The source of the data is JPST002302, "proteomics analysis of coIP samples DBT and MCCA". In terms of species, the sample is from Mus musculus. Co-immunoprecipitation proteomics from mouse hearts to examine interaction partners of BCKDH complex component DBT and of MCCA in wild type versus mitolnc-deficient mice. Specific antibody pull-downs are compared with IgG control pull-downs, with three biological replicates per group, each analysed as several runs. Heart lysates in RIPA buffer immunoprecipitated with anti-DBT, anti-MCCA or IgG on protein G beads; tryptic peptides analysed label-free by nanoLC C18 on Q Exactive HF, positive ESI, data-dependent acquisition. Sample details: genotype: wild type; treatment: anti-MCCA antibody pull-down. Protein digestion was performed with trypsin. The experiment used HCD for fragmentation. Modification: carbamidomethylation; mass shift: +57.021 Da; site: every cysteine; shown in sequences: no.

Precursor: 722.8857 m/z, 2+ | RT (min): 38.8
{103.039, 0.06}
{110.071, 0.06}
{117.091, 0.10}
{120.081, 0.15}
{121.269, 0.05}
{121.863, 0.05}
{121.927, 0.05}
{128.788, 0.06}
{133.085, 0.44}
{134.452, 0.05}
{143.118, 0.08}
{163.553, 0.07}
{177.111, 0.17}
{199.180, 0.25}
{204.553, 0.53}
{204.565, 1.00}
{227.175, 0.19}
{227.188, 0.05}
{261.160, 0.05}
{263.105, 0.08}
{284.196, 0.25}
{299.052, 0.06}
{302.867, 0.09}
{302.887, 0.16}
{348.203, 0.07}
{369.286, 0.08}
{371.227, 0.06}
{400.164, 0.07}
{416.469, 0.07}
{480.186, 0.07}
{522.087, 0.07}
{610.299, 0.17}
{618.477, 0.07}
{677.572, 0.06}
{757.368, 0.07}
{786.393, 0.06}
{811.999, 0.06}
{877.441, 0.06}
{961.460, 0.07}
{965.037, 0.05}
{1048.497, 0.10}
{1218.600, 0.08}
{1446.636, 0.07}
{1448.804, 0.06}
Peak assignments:
b3	284.196
a2	199.180
b2	227.175
y5	610.299
immonium F	120.081
y9	1048.497
y2	263.105
y11	1218.600
internal PLH	348.203
y6	757.368
y3	400.164
y8	961.460
immonium H	110.071
internal LGLS	371.227
Proposed sequence: LLGLSGFFPLHP[Oxidation]M [55%]; alternatively LLGLSGFFPLHPM[Oxidation] [45%]
The peaks do not settle the modification site.
Species: Mus musculus